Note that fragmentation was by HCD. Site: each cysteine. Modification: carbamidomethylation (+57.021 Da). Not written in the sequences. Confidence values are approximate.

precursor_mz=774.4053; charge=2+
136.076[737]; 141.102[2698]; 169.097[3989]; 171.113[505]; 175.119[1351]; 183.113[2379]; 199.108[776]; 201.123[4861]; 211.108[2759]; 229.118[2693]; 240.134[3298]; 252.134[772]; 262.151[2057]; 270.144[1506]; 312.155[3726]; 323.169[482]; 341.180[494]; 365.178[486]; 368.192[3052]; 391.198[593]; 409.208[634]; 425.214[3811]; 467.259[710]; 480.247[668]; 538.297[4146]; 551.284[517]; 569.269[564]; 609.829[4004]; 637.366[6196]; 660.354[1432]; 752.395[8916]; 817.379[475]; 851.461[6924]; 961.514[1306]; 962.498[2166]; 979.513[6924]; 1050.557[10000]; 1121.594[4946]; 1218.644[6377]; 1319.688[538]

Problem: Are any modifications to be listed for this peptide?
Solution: No reportable modification.

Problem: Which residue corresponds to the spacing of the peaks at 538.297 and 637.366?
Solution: Subtraction gives 99.069, which matches the residue mass of valine (V) (99.068).

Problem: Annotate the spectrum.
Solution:
175.12	y1 +R
262.15	y2 +S
425.21	y3 +Y
538.30	y4 +L
637.37	y5 +V
752.40	y6 +D
851.46	y7 +V
979.51	y8 +Q
1050.56	y9 +A
1121.59	y10 +A
1218.64	y11 +P
609.83	y11^2+
1319.69	y12 +T
660.35	y12^2+
229.12	b2 +EV
961.51	y8-H2O
962.50	y8-NH3
211.11	b2-H2O
312.16	b3-H2O
409.21	b4-H2O
480.25	b5-H2O
551.28	b6-H2O
201.12	a2
141.10	int PA-CO
169.10	int PA
171.11	int TP-CO
199.11	int TP
240.13	int PAA
252.13	int TPA-H2O
270.14	int TPA
341.18	int TPAA
368.19	int PAAQ
467.26	int PAAQV
136.08	imm. Y

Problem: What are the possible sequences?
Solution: EVTPAAQVDVLYSR
Estimated probability: 99%
Alternative assignments: none in contention

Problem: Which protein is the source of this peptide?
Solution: Lck-interacting transmembrane adapter 1 (LIME1, Q9H400), residues 189 to 202.

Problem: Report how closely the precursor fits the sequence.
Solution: Error in ppm: -2.0 (calculated m/z 774.4068).

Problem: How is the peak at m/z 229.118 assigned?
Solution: Peak m/z 229.118 -> b2: the first 2 residues (EV), charge 1+.

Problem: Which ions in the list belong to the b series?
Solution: b2.